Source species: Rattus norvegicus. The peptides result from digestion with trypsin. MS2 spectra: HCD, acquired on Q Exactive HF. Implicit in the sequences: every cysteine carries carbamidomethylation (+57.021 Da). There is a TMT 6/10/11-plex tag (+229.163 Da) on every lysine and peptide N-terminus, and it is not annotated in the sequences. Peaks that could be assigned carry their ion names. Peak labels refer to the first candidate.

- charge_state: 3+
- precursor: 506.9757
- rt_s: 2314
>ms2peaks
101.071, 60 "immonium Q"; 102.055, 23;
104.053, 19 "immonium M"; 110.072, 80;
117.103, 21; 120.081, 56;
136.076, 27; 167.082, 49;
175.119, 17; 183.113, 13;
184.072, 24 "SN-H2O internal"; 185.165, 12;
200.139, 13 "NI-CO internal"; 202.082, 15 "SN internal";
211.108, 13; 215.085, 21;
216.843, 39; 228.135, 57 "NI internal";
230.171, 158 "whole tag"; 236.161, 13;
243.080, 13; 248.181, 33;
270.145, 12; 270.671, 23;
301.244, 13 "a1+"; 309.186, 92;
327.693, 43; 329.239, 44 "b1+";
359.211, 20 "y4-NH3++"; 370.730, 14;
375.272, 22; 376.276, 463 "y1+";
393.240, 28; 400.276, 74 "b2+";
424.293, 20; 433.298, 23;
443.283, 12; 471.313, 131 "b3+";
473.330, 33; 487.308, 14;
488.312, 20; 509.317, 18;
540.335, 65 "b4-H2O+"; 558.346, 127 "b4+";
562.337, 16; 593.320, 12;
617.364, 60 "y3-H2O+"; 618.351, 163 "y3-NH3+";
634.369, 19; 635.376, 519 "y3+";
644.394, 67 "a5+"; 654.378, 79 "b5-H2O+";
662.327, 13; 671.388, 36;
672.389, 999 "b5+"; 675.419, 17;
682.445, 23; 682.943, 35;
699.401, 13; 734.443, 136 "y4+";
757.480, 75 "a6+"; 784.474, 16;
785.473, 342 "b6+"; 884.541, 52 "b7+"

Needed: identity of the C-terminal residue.
The residue is lysine (K).

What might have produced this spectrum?
VAASNIVQMK [0.99]